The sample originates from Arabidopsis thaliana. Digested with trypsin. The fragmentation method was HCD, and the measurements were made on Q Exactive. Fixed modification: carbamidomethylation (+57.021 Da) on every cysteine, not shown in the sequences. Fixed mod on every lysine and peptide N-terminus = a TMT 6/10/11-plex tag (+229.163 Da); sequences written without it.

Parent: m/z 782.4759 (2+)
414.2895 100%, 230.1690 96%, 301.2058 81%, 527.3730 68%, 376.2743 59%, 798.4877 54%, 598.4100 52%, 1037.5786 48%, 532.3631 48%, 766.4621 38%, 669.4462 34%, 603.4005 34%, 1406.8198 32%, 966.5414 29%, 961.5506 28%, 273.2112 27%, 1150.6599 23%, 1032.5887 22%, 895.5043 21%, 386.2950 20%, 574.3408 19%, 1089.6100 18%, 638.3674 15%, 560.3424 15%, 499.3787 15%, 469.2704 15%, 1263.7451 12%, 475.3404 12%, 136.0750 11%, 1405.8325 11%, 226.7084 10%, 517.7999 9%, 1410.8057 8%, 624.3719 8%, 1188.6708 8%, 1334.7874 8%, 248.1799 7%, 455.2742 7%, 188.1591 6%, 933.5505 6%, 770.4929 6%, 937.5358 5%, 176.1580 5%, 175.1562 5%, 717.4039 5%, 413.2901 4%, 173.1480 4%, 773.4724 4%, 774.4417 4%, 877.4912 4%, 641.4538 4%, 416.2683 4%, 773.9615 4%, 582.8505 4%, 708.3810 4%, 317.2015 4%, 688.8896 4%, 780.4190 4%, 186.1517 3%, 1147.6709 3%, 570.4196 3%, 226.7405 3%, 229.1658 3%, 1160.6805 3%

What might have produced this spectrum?
ALIAAEYAGVK
Confidence in the match: high, 99%

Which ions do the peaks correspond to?
y1: 376.2743
y2: 475.3404
y3: 532.3631
y4: 603.4005
y5: 766.4621
y6: 895.5043
y7: 966.5414
y8: 1037.5786
y9: 1150.6599
y10: 1263.7451
b1: 301.2058
b2: 414.2895
b3: 527.3730
b4: 598.4100
b5: 669.4462
b6: 798.4877
b7: 961.5506
b8: 1032.5887
b9: 1089.6100
b10: 1188.6708
y6-H2O: 877.4912
a1: 273.2112
a2: 386.2950
a3: 499.3787
a4: 570.4196
a5: 641.4538
a6: 770.4929
a7: 933.5505
a10: 1160.6805
precursor-H2O^2: 773.4724
precursor-NH3^2: 773.9615
Y immonium: 136.0750
whole tag: 230.1690